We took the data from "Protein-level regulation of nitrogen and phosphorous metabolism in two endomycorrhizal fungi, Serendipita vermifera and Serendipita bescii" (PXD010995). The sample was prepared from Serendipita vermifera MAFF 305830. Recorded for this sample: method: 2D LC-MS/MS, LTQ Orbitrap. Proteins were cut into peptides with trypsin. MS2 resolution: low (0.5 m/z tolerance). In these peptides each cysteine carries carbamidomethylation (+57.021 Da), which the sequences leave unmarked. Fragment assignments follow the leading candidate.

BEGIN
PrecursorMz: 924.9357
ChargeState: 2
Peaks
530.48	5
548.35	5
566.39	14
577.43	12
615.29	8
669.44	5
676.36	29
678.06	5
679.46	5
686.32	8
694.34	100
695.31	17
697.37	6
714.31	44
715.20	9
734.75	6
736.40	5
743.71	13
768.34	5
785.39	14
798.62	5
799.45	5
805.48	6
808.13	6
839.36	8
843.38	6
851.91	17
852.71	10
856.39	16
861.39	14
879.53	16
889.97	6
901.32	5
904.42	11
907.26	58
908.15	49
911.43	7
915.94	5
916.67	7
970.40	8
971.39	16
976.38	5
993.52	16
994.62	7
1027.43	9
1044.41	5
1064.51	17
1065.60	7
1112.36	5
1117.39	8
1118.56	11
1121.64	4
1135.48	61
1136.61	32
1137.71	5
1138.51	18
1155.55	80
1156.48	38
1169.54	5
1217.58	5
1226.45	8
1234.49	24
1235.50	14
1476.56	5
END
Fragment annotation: [(615.29, "b5"), (676.36, "y6-H2O"), (686.32, "a6 or y13 2+"), (694.34, "y6"), (695.31, "y6 M+1"), (697.37, "b6-NH3"), (714.31, "b6"), (715.20, "b6 M+1"), (768.34, "b7-NH3"), (785.39, "b7"), (808.13, "y15 2+"), (839.36, "b8-NH3"), (851.91, "b16 2+"), (856.39, "b8"), (861.39, "y8-H2O"), (879.53, "y8"), (915.94, "precursor-H2O 2+"), (970.40, "b9"), (976.38, "y9-NH3"), (993.52, "y9"), (994.62, "y9 M+1"), (1027.43, "b10"), (1064.51, "y10"), (1065.60, "y10 M+1"), (1118.56, "y11-NH3"), (1135.48, "y11"), (1136.61, "y11 M+1"), (1138.51, "b11-NH3"), (1155.55, "b11"), (1156.48, "b11 M+1"), (1217.58, "y12-NH3"), (1234.49, "y12 or b12-H2O")]
Proposed peptide: AYENHVAANGQPPSHEK
Probability correct: 99%
Mods: none
Backbone bonds with an ion: 9 of 16
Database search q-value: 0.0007
Order not fixed by the main ion series: A1-Y2, E3-H5, P12-E16